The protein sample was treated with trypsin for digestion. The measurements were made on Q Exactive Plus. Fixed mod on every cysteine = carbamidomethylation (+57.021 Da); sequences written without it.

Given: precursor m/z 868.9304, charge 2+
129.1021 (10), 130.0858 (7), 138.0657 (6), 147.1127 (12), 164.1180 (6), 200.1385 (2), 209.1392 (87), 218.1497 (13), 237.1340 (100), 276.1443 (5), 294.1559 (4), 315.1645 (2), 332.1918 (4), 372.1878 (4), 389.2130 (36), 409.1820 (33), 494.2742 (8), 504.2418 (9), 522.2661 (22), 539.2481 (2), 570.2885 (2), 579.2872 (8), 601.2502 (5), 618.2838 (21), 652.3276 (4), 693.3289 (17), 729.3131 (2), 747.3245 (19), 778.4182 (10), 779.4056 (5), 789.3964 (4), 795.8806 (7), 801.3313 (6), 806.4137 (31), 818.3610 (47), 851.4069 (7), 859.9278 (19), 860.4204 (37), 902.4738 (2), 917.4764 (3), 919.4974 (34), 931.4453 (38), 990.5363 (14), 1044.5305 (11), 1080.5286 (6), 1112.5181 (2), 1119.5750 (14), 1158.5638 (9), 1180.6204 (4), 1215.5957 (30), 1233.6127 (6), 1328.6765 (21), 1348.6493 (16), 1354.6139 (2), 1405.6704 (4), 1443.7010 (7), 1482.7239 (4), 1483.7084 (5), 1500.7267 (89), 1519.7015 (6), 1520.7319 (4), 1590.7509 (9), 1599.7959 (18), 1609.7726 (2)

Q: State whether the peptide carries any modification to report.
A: None to report.

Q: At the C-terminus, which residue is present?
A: That is lysine (K).

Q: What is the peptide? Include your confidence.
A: HVGDLGNIIAENDGNAK
Confidence in the match: 99%
Could also be: none in contention

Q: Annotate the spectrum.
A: y1-H2O = 129.1021 | y1-NH3 = 130.0858 | y1 = 147.1127 | y2-H2O = 200.1385 | a2 = 209.1392 | y2 = 218.1497 | b2 = 237.1340 | b3-H2O = 276.1443 | b3 = 294.1559 | y3-NH3 = 315.1645 | y3 = 332.1918 | y4-NH3 = 372.1878 | y4 = 389.2130 | b4 = 409.1820 | a5 = 494.2742 | y5 = 504.2418 | b5 = 522.2661 | b6 = 579.2872 | y6-NH3 = 601.2502 | y6 = 618.2838 | b7 = 693.3289 | y7-H2O = 729.3131 | y7 = 747.3245 | a8 = 778.4182 | b16++ = 795.8806 | y8-NH3 = 801.3313 | b8 = 806.4137 | y8 = 818.3610 | p-H2O++ = 859.9278 | p-NH3++ = 860.4204 | b9-NH3 = 902.4738 | b9 = 919.4974 | y9 = 931.4453 | b10 = 990.5363 | y10 = 1044.5305 | b11 = 1119.5750 | y11 = 1158.5638 | y12 = 1215.5957 | b12 = 1233.6127 | y13 = 1328.6765 | b13 = 1348.6493 | b14 = 1405.6704 | y14 = 1443.7010 | y15-H2O = 1482.7239 | y15-NH3 = 1483.7084 | y15 = 1500.7267 | b15 = 1519.7015 | b16 = 1590.7509 | y16 = 1599.7959

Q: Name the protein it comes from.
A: Superoxide dismutase [Cu-Zn] (NEZAVI_LOCUS10670, A0A9P0HH54), residues 80 to 96.

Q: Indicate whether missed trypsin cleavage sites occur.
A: No, none.

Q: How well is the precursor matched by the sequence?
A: The theoretical value, m/z 868.9317, yields a relative error of -1.5 ppm.

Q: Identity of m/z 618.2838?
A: m/z 618.2838 is labelled y6, which refers to the last 6 residues (NDGNAK), charge 1+.